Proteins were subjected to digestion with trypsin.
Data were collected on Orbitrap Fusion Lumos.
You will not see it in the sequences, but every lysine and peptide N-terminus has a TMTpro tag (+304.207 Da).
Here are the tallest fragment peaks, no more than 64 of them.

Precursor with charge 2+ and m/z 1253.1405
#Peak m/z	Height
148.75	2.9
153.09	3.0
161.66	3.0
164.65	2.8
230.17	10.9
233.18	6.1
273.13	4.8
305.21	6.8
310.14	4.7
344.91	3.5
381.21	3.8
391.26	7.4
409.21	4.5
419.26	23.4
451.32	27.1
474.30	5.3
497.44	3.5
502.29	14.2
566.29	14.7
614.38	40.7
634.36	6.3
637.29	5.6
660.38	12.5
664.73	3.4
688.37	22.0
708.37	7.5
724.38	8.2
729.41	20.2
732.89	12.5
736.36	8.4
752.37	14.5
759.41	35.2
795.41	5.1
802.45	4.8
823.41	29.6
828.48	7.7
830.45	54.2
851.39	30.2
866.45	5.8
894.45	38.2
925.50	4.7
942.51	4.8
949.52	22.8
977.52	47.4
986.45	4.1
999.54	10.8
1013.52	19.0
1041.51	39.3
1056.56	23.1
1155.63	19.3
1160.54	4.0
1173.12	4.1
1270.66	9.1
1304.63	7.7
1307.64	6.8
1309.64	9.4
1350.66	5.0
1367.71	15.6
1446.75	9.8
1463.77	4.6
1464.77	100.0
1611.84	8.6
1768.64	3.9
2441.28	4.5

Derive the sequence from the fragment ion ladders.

A precursor at m/z 1253.1405 with charge 2+ means a neutral mass of 2504.266 Da.

Beginning at water plus a proton (19.018), read the y ions from the C-terminus:
y1 451.32: +432.30 = K(+304.21)
y2 614.38: +163.06 = Y
y3 729.41: +115.03 = D
y4 828.48: +99.07 = V
y6 999.54: +171.06 = a gap that could be G + N
y7 1056.56: +57.02 = G
y8 1155.63: +99.07 = V
y9 1270.66: +115.03 = D
y10 1367.71: +97.05 = P
y11 1464.77: +97.06 = P
y12 1611.84: +147.07 = F
From the last y ion to the whole peptide (MH+): 893.43 = a gap, left open

b series | from N-terminus | start H+ (1.007):
b1 419.26: +418.25 = N with the terminal +304.21
b2 566.29: +147.03 = M(+15.99)
b3 752.37: +186.08 = W
b4 823.41: +71.04 = A
b5 894.45: +71.04 = A
b6 1041.51: +147.06 = F
b 1350.66: +309.15 = a gap, left open

These singly charged ions give only part of the sequence: NM[Oxidation]WAAFPPDVG{171.06}VDYK.

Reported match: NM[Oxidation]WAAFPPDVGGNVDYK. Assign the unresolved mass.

GN accounts for the 171.06 gap (calc. 171.064).
Calculated mass 2504.266 Da; observed 2504.266 Da.

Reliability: very strong, 99%
Fragment matches: 305.21 -> tag ion, 310.14 -> int(PPD), 391.26 -> a1, 409.21 -> int(PPDV), 419.26 -> b1, 451.32 -> y1, 502.29 -> b2-64, 566.29 -> b2, 614.38 -> y2, 688.37 -> b3-64, 724.38 -> a3, 729.41 -> y3, 732.89 -> y11^2, 752.37 -> b3, 759.41 -> b4-64, 795.41 -> a4, 823.41 -> b4, 828.48 -> y4, 830.45 -> b5-64, 866.45 -> a5, 894.45 -> b5, 925.50 -> y5-17, 977.52 -> b6-64, 999.54 -> y6, 1013.52 -> a6, 1041.51 -> b6, 1056.56 -> y7, 1155.63 -> y8, 1270.66 -> y9, 1350.66 -> b9, 1367.71 -> y10, 1446.75 -> y11-18, 1464.77 -> y11, 1611.84 -> y12